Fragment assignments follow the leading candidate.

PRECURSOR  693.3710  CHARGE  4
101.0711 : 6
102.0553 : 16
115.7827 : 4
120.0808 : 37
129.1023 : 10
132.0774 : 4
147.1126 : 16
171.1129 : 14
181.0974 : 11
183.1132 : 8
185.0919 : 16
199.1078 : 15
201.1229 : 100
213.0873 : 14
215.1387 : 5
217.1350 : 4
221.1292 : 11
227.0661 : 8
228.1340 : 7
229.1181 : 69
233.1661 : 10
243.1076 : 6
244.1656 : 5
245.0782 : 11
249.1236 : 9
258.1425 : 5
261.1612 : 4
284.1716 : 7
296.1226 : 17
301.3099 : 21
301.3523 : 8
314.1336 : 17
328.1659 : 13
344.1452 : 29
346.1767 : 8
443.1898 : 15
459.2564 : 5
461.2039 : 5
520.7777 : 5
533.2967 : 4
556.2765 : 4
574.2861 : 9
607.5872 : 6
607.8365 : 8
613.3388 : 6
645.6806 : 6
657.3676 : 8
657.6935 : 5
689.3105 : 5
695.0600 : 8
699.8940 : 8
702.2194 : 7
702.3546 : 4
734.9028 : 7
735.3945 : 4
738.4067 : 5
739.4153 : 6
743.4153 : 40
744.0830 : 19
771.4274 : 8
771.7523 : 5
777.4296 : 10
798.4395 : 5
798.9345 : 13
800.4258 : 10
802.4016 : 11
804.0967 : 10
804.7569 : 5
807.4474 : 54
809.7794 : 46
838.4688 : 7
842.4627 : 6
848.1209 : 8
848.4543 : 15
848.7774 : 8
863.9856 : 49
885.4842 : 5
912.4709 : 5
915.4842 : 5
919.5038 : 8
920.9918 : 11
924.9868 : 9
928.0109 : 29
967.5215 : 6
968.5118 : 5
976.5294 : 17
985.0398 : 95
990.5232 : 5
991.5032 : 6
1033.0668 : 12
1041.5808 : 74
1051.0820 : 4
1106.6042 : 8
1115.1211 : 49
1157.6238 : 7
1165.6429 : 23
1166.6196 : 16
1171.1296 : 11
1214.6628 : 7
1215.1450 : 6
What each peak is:
147.1126  y1 +K
699.8940  y11++
743.4153  y12++ +S
807.4474  y13++ +Q
863.9856  y14++ +L
928.0109  y15++ +Q
985.0398  y16++ +N
1041.5808  y17++ +L
1115.1211  y18++ +F
1165.6429  y19++ +T
777.4296  y19+++
809.7794  y20+++ +P
607.5872  y20++++
848.1209  y21+++ +D
229.1181  b2 +VE
344.1452  b3 +D
689.3105  b6 +PTF
802.4016  b7 +L
129.1023  y1-H2O
258.1425  y2-NH3
613.3388  y9-NH3++
734.9028  y12-NH3++
798.4395  y13-H2O++
798.9345  y13-NH3++
919.5038  y15-NH3++
976.5294  y16-NH3++
1033.0668  y17-NH3++
1106.6042  y18-NH3++
201.1229  a2
171.1129  internal-PT-CO
181.0974  internal-PT-H2O
185.0919  internal-DP-CO
199.1078  internal-PT
213.0873  internal-DP
221.1292  internal-TF-CO
227.0661  internal-ED-H2O
228.1340  internal-LN
233.1661  internal-FL-CO
243.1076  internal-NQ
245.0782  internal-ED
249.1236  internal-TF
261.1612  internal-FL
296.1226  internal-DPT-H2O
314.1336  internal-DPT
328.1659  internal-PTF-H2O
346.1767  internal-PTF
459.2564  internal-PTFL
461.2039  internal-DPTF
101.0711  immonium Q
102.0553  immonium E
120.0808  immonium F
607.8365  y20++++ M+1
848.4543  y21+++ M+1
Sequence: VEDPTFLNQLQSGVNRWIREIQK (99%)
Modifications: none
Chemical formula: C123H196N36O37
Theoretical neutral mass: 2769.4562 Da
Explained intensity: 76%
Bonds covered: 12 of 22
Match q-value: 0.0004
Organism: Mus musculus
Measured neutral mass: 2769.455 Da
Order taken from the database: V1-E2, G13-Q22

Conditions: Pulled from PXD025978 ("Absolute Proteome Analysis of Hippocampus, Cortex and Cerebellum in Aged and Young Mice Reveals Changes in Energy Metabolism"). Taxonomy: Mus musculus. Proteolysis was carried out with trypsin. Spectra were acquired by HCD fragmentation; the instrument was Q Exactive HF.